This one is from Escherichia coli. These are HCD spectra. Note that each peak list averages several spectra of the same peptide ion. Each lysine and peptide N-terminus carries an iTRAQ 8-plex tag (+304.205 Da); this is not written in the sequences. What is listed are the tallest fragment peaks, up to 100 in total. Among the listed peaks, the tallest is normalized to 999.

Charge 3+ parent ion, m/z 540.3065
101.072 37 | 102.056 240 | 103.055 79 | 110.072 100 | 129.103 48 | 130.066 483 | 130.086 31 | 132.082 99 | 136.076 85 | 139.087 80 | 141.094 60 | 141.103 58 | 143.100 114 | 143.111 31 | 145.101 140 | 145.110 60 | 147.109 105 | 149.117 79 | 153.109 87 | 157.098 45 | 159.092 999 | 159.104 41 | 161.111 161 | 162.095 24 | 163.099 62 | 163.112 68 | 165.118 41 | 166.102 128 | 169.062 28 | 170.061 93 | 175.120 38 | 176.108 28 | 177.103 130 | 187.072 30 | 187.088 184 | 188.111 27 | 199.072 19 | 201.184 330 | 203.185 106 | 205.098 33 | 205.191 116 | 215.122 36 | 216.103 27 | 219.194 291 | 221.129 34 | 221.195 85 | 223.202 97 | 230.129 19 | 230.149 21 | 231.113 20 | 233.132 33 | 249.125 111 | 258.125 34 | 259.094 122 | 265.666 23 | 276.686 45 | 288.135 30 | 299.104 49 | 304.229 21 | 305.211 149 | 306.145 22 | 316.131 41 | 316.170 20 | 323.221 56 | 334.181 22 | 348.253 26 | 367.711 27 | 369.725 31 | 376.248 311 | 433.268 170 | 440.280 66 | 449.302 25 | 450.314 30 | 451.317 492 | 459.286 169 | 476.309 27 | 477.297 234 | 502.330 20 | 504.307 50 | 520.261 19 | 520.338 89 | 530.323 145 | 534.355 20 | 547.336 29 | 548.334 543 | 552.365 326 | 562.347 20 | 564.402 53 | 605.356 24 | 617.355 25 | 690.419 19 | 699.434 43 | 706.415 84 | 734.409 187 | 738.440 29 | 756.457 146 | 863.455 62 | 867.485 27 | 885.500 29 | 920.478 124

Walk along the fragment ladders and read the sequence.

From precursor m/z 540.3065 and charge 3+, the neutral mass comes to 1617.898 Da.

For the y series, read from the C-terminus and start from water plus a proton (19.018):
y1 451.317: +432.299 = K(+304.21)
y2 552.365: +101.048 = T
y3 699.434: +147.069 = F
y4 756.457: +57.023 = G
y5 885.500: +129.043 = E
MH+ exceeds the last y ion by 733.40, corresponding to a gap (residues unknown)

Beginning at a proton (1.007), read the b ions from the N-terminus:
b1 376.248: +375.241 = A with the terminal +304.21
b2 477.297: +101.049 = T
b3 548.334: +71.037 = A
b4 734.409: +186.075 = W
b5 863.455: +129.046 = E
b6 920.478: +57.023 = G
Spacing between the final b ion and MH+ minus water: 680.42 = a gap (residues unknown)

The peptide matched here is ATAWEGFTK; its mass is calculated as 1617.898 Da.

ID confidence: high
Labelled peaks: 159.092 (immonium W), 548.334 (b3), 451.317 (y1), 552.365 (y2), 376.248 (b1), 102.056 (immonium E), 477.297 (b2), 734.409 (b4), 459.286 (b2-H2O), 305.211 (intact tag), 756.457 (y4), 530.323 (b3-H2O), 177.103 (GF-CO internal), 920.478 (b6), 249.125 (FT internal), 520.338 (a3), 706.415 (a4), 863.455 (b5), 276.686 (y2^2), 699.434 (y3), 316.131 (WE internal), 258.125 (AW internal), 221.129 (FT-CO internal), 205.098 (GF internal), 369.725 (y4-H2O^2), 288.135 (WE-CO internal), 187.072 (EG internal), 738.440 (y4-H2O), 885.500 (y5), 169.062 (EG-H2O internal), 867.485 (y5-H2O), 348.253 (a1), 449.302 (a2), 306.145 (GFT internal), 231.113 (FT-H2O internal), 534.355 (y2-H2O), 230.129 (AW-CO internal)